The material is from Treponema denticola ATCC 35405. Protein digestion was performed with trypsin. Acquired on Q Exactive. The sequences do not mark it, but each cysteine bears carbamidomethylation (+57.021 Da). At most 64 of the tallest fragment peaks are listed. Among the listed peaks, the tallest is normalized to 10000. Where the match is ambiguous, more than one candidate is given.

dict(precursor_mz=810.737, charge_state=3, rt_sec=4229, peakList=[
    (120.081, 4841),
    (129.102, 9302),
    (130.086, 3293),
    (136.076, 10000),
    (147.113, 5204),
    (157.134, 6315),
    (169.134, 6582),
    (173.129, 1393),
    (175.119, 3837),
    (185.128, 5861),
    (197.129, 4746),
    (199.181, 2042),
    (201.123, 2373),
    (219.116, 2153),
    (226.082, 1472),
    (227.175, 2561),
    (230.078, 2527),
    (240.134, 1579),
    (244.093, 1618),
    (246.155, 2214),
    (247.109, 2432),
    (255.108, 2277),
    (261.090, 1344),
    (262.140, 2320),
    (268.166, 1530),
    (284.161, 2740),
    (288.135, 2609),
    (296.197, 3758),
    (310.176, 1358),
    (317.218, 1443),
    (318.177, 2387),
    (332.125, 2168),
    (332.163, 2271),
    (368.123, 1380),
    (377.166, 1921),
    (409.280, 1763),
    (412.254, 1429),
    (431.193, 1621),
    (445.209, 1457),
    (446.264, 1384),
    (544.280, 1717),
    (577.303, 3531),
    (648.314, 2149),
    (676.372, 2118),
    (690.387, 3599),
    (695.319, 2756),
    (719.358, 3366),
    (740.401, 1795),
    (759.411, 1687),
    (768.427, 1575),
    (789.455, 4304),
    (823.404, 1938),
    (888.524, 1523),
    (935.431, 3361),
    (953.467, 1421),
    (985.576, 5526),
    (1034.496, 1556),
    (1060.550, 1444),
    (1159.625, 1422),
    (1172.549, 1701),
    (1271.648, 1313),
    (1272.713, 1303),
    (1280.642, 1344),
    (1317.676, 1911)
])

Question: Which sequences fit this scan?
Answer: KSLM[Oxidation]TVM[Oxidation]YTDNEPVVIMEAVK
How sure: 99%

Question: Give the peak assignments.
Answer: 129.102 (y1-H2O), 130.086 (y1-NH3), 136.076 (immonium Y), 147.113 (y1), 296.197 (int. PVV), 317.218 (y3), 409.280 (int. PVVI), 412.254 (b4-CH4SO), 431.193 (int. MEAV), 445.209 (int. IMEA), 446.264 (y4), 577.303 (b5), 676.372 (b6), 690.387 (y6), 759.411 (b7-CH4SO), 789.455 (y7), 823.404 (b7), 888.524 (y8), 985.576 (y9)

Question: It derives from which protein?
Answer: HEAT repeat domain-containing protein (TDE_2349, Q73K73), residues 125 to 145.

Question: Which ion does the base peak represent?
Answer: At m/z 136.076: immonium Y, corresponding to the immonium ion of tyrosine.

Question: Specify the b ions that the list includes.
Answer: b5, b6 and b7.